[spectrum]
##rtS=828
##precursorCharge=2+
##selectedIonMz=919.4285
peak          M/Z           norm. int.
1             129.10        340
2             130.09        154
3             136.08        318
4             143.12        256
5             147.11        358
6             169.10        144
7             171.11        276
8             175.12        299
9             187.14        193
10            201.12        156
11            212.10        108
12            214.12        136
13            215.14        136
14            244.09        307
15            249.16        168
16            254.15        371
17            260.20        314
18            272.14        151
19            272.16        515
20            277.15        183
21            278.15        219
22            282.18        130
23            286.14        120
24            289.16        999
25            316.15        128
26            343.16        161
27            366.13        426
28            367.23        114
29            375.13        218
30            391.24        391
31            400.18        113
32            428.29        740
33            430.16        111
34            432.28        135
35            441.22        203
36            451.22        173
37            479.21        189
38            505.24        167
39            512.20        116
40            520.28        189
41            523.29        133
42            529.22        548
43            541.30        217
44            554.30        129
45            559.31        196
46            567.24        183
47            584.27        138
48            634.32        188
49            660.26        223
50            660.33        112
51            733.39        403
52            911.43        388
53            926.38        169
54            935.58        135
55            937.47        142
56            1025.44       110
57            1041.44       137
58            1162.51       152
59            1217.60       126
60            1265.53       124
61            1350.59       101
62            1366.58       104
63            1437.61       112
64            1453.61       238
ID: GITISTSH[Oxidation]VEYETDNR
Assignment confidence: very weak
Explained peaks:
136.08	immonium Y
143.12	a2
171.11	b2
175.12	y1
254.15	b3-H2O
272.14	y2-NH3
272.16	b3
289.16	y2
367.23	b4-H2O
505.24	y4
926.38	y7
1025.44	y8
1265.53	y10
1366.58	y11
1453.61	y12

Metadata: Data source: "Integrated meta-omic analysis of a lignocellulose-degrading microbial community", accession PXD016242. Sample conditions: organism: SEM1b microbial consortium (Ruminiclostridium thermocellum, Coprothermobacter proteolyticus, Methanothermobacter thermautotrophicus and others); material: cells from culture; medium: spruce cellulose medium; time: 18 h. The protease here was trypsin. Note that the data were acquired on Q Exactive with HCD fragmentation.